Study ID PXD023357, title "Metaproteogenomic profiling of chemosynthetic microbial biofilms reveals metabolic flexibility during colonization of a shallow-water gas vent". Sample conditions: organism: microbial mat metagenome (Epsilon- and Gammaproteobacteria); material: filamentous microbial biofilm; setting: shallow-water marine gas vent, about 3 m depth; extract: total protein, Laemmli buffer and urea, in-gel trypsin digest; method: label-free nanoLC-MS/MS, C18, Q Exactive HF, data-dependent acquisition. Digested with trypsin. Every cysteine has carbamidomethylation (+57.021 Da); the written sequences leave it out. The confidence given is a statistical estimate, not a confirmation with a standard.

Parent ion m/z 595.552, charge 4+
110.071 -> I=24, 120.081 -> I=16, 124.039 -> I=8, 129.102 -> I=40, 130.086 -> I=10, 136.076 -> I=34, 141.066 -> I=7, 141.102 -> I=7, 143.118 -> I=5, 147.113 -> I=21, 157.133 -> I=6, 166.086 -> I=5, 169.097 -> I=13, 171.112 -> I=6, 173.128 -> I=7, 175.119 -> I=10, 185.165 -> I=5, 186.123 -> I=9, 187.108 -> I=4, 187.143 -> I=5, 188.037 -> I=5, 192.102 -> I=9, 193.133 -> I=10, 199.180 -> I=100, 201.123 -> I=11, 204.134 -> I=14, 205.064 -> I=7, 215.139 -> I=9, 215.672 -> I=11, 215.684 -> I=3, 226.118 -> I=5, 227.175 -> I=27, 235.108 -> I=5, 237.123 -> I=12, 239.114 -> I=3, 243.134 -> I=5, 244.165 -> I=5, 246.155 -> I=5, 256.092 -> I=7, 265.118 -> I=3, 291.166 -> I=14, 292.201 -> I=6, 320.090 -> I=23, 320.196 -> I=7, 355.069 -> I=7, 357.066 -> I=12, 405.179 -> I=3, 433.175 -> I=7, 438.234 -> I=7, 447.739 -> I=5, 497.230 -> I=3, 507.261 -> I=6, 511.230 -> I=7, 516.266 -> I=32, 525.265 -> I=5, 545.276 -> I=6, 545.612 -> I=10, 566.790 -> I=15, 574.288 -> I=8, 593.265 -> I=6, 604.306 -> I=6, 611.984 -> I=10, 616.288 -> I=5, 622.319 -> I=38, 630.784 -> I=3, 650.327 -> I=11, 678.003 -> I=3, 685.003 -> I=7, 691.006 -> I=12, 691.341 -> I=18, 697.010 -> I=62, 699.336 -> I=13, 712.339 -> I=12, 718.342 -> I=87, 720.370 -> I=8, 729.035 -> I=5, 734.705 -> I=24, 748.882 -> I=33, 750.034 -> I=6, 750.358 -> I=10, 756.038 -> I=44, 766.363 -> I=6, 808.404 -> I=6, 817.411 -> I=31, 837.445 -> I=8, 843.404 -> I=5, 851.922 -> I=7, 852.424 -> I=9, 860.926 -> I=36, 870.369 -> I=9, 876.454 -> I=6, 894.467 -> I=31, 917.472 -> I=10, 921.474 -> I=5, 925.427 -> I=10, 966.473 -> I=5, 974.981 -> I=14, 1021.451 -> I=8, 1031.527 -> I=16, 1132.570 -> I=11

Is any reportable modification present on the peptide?
Yes - oxidation on M4.

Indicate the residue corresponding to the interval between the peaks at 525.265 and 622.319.
The spacing comes out at 97.054. That corresponds to proline (P), residue mass 97.053.

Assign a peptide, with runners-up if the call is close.
* ILGM(ox)DLSHGGHLTHGSKPSFSGK (99%)

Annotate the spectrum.
110.071 immonium H
120.081 immonium F
129.102 y1-H2O
130.086 y1-NH3
143.118 internal LG-CO
147.113 y1
171.112 internal LG
173.128 internal LS-CO
186.123 y2-H2O
187.108 y2-NH3
187.143 internal LT-CO
199.180 a2
201.123 internal LS
204.134 y2
205.064 internal GM(ox)
215.139 internal LT
227.175 b2
235.108 internal SF
239.114 internal TH
291.166 y3
320.090 internal GM(ox)D
433.175 internal LGM(ox)D
438.234 y4
447.739 y9^2
507.261 y5-H2O
516.266 y10^2
525.265 y5
545.276 y16^3
545.612 y16^3 iso1
566.790 y11^2
574.288 y17^3
604.306 y6-H2O
611.984 y18^3
622.319 y6
650.327 y19^3
697.010 b20^3
699.336 y20^3
718.342 y21^3
720.370 y14^2
748.882 y15^2
756.038 y22^3
808.404 y16-H2O^2
817.411 y16^2
837.445 y8
851.922 y17-H2O^2
852.424 y17-H2O^2 iso1
860.926 y17^2
876.454 y9-H2O
894.467 y9
917.472 y18^2
966.473 y19-NH3^2
974.981 y19^2
1031.527 y10
1132.570 y11

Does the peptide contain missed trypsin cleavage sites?
No, none.

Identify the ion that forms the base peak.
The annotation at m/z 199.180 is a2, which stands for the first 2 residues (IL), charge 1+, minus CO.

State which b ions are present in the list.
b2 and b20.

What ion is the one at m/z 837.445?
Identity of m/z 837.445: y8 - the last 8 residues (SKPSFSGK), charge 1+.